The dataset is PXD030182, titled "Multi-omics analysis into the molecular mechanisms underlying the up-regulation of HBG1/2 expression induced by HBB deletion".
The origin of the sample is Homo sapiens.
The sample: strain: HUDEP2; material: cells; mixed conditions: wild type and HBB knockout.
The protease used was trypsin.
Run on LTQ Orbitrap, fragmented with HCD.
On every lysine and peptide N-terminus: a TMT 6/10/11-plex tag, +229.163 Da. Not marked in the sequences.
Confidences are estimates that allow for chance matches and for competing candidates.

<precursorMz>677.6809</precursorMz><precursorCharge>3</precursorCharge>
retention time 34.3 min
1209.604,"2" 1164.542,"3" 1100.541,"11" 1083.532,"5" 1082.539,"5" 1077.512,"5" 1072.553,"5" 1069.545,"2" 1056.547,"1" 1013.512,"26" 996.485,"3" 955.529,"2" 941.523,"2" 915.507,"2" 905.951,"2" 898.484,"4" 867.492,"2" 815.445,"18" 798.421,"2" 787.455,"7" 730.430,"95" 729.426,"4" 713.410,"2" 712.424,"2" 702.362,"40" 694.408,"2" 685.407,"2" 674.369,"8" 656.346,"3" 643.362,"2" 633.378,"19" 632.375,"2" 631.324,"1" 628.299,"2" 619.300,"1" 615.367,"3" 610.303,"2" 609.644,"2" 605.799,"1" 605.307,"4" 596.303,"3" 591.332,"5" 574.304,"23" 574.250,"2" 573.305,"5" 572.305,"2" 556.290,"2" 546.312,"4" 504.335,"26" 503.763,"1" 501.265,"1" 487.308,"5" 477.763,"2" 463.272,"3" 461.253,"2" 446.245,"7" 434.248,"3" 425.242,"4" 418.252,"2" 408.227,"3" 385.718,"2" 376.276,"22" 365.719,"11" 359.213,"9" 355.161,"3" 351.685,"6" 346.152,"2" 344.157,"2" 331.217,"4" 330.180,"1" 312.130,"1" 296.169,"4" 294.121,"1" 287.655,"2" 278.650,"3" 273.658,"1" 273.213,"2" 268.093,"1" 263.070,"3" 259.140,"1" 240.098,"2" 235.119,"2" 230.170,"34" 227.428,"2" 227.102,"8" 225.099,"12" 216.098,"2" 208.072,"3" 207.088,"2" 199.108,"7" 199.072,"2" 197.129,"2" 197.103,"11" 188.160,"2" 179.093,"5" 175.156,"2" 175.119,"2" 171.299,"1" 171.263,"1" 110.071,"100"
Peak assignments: 110.071 Imm-H | 730.430 y4 | 702.362 b4 | 230.170 whole tag | 504.335 y2 | 1013.512 b7-CH4SO | 574.304 b3 | 376.276 y1 | 633.378 y3 | 815.445 b5 | 225.099 internal SH | 365.719 y4²⁺ | 1100.541 b8-CH4SO | 197.103 internal SH-CO | 359.213 b1 | 227.102 internal PE | 674.369 a4 | 446.245 b2 | 787.455 a5 | 199.108 internal PE-CO | 487.308 y2-NH3 | 1077.512 b7 | 331.217 a1 | 546.312 a3 | 898.484 b6-CH4SO | 425.242 y5-H2O²⁺ | 615.367 y3-H2O | 355.161 internal PEQ | 656.346 parent-CH4SO³⁺ | 263.070 internal M[Oxidation]D | 1164.542 b8 | 434.248 y5²⁺ | 344.157 internal SQQ | 216.098 internal SQ | 798.421 b5-NH3 | 235.119 internal HP | 1069.545 y7 | 712.424 y4-H2O | 207.088 internal SH-H2O | 418.252 a2 | 867.492 y5 | 556.290 b3-H2O | 713.410 y4-NH3 | 477.763 y6²⁺
Possible sequences: {"ESQQLM[Oxidation]DSHPEQK": "near certain, 99%"}
Elemental formula: C79[13C]8H141N21[15N]2O30S
Calculated monoisotopic mass: 2030.0144 Da
Error: +3.2 ppm
Cleavages seen: 12 of 12
Observed mass: 2030.021 Da
Stretches of unproven order: none